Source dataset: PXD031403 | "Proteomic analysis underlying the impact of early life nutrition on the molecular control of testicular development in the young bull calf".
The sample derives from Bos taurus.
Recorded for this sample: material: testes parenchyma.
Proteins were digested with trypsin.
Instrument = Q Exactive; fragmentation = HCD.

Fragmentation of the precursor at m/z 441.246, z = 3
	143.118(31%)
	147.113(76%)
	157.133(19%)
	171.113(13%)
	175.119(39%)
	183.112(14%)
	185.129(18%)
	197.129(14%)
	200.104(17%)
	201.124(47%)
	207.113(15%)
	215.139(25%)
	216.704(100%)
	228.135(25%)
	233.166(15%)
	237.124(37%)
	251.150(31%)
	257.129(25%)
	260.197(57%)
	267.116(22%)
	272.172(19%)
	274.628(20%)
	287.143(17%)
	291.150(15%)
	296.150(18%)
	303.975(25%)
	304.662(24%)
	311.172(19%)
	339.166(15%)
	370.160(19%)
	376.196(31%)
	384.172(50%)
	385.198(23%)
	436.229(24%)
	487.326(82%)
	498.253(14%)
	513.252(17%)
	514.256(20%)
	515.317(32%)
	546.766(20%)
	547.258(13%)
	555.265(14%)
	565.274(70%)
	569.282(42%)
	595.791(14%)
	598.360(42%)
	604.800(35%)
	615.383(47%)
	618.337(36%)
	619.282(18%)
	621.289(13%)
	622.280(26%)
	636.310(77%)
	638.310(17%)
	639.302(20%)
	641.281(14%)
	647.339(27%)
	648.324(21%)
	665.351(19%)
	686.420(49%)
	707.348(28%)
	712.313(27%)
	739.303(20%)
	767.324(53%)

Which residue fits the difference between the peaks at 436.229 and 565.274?
Delta = 129.045; match: glutamate (E) (residue mass 129.043).

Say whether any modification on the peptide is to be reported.
No reportable modification.

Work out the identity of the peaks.
147.113 -> y1, 260.197 -> y2, 487.326 -> y5, 615.383 -> y6, 686.420 -> y7, 251.150 -> b2, 436.229 -> b4, 565.274 -> b5, 636.310 -> b6, 707.348 -> b7, 598.360 -> y6-NH3, 547.258 -> b5-H2O, 274.628 -> b5-NH3(2+), 619.282 -> b6-NH3, 228.135 -> int. GAV

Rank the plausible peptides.
LHGQEAAQGAVLK
Probability: 99%
Could also be: none

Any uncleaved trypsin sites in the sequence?
Zero missed sites.

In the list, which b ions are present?
b2, b4, b5, b6 and b7.